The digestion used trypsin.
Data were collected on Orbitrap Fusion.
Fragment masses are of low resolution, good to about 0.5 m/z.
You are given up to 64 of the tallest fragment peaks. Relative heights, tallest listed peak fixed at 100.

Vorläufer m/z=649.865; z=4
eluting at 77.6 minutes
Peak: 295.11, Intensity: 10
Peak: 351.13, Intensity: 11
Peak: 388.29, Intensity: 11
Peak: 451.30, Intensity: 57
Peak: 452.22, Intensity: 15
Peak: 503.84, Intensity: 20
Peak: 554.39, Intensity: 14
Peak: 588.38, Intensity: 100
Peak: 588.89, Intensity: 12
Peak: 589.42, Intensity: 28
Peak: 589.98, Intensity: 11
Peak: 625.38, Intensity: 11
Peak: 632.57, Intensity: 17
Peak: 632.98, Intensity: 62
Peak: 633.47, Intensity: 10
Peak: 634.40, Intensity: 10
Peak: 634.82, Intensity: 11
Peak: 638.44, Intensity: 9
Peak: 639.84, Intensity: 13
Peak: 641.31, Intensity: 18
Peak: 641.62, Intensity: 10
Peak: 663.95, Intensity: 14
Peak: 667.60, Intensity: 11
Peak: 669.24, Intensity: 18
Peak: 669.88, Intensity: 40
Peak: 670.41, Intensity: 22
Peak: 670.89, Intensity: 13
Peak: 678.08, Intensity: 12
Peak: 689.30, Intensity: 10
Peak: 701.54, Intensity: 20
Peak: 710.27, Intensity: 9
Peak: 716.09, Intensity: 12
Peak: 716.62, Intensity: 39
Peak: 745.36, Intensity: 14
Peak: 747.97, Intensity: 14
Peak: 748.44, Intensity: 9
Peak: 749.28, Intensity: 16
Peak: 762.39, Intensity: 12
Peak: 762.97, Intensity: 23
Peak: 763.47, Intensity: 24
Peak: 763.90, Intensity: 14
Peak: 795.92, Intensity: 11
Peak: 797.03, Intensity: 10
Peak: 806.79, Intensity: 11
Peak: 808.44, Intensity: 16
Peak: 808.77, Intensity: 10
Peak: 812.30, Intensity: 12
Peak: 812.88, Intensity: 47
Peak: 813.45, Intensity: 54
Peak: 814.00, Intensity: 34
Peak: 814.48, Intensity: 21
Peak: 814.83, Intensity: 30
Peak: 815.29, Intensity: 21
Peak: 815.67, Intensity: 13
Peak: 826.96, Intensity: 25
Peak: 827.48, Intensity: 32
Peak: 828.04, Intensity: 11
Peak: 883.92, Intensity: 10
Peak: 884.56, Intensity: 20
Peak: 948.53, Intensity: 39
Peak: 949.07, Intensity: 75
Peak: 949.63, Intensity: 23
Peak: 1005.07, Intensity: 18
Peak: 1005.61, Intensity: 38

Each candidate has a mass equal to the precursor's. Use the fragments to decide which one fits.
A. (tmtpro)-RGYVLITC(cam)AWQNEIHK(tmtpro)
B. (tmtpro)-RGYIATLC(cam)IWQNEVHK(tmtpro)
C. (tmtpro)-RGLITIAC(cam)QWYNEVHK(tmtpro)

A, that is, (tmtpro)-RGYVLITC(cam)AWQNEIHK(tmtpro).

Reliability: almost certain
Fragment assignments:
451.30: y1
452.22: y1 iso1
503.84: b6²⁺
554.39: b7²⁺
588.38: y2
669.88: b9²⁺
701.54: y3
745.36: y9²⁺
762.97: b10²⁺
795.92: y10²⁺
826.96: b11²⁺
883.92: b12²⁺
948.53: b13²⁺
1005.07: b14²⁺